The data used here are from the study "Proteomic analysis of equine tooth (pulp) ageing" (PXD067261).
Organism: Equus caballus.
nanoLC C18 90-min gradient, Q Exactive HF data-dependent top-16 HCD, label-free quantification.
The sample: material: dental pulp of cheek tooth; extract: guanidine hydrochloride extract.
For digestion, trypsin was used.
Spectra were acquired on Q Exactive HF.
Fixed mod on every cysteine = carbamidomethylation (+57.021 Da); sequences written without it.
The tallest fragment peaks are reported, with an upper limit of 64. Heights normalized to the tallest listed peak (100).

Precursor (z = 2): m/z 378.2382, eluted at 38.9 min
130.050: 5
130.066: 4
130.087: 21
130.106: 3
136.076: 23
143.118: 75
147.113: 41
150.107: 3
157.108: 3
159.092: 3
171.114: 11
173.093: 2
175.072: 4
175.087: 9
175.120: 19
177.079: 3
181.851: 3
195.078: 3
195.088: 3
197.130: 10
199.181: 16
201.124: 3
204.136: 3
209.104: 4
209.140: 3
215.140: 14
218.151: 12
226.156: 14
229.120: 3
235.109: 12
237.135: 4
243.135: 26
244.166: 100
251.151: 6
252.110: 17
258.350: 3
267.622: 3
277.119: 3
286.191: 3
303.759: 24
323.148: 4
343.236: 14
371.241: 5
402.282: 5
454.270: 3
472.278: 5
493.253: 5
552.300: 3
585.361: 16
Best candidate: GLLEVPK, probability 0.50 or GILEVPK, probability 0.50
Measured neutral mass: 754.462 Da
Fragment ions (top candidate): [(130.087, "y1-NH3+"), (143.118, "a2+"), (147.113, "y1+"), (171.114, "b2+"), (197.130, "int. VP"), (201.124, "int. EV-CO"), (215.140, "int. LE-CO"), (226.156, "y2-H2O+"), (229.120, "int. EV"), (243.135, "int. LE"), (244.166, "y2+"), (343.236, "y3+"), (454.270, "y4-H2O+"), (472.278, "y4+"), (585.361, "y5+")]